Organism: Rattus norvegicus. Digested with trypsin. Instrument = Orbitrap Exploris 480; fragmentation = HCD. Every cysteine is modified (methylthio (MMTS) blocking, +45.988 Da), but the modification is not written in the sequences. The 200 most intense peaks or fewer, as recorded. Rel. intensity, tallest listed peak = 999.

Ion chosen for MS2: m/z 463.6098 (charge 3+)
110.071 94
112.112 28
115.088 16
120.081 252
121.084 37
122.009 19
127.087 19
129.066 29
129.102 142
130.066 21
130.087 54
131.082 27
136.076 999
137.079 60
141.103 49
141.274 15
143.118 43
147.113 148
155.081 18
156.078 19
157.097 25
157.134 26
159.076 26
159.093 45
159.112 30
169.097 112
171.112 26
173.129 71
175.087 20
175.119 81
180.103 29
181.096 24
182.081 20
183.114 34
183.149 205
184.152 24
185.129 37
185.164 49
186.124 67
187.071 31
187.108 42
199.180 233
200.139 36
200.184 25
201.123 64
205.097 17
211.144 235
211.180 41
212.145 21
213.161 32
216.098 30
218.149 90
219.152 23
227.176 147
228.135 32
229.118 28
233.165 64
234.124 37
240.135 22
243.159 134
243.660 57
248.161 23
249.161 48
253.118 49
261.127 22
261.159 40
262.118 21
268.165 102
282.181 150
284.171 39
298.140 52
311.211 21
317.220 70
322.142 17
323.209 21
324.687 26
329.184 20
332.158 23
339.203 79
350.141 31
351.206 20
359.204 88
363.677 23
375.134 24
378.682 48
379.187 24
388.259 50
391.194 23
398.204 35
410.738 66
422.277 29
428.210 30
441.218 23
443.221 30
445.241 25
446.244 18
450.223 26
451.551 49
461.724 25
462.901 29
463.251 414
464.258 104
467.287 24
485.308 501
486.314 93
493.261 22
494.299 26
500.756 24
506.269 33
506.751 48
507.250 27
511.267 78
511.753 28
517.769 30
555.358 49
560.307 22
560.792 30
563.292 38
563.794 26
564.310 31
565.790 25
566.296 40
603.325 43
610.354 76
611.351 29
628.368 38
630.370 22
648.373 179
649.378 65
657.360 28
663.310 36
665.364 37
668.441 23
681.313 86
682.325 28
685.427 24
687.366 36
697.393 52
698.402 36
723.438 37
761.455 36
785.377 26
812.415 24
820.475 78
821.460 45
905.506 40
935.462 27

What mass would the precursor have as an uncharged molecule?
It comes to 1387.808 Da, via (m/z − 1.00728) × 3.

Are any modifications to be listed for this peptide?
No modification to report.

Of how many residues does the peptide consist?
14 amino acid residues.

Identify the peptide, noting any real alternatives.
LLVSAGSLYPAVAK
Confidence: almost certain, 99%

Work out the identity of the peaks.
136.076	immonium Y
485.308	y5
199.180	a2
648.373	y6
147.113	y1
227.176	b2
129.102	y1-18
243.159	y5^2
169.097	internal PA
268.165	internal PAV
486.314	y5 13C
218.149	y2
339.203	internal PAVA
610.354	b7-18
317.220	y3
649.378	y6 13C
201.123	y2-17
137.079	immonium Y 13C
243.660	y5^2 13C
130.087	y1-17
388.259	y4
185.164	internal LV-28
141.103	internal PA-28
143.118	internal AV-28
187.108	internal VS
905.506	y9
628.368	b7
723.438	b8-18
200.139	y2-18
761.455	y7
213.161	internal LV
159.112	y3^2
216.098	internal SAG
611.351	b7-18 13C
129.066	internal AG
131.082	internal SA-28
171.112	internal AV
159.076	internal SA
324.687	y6^2
200.184	a2 13C
219.152	y2 13C
332.158	internal YPA
329.184	internal AGSL

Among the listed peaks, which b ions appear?
b2 and b7.

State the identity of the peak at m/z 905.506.
The peak at m/z 905.506 is the ion y9, which here means the last 9 residues (GSLYPAVAK), charge 1+.

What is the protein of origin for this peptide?
Complement C4 (C4, P08649), residues 443 to 456; the same sequence is also encoded elsewhere (other genes: 2).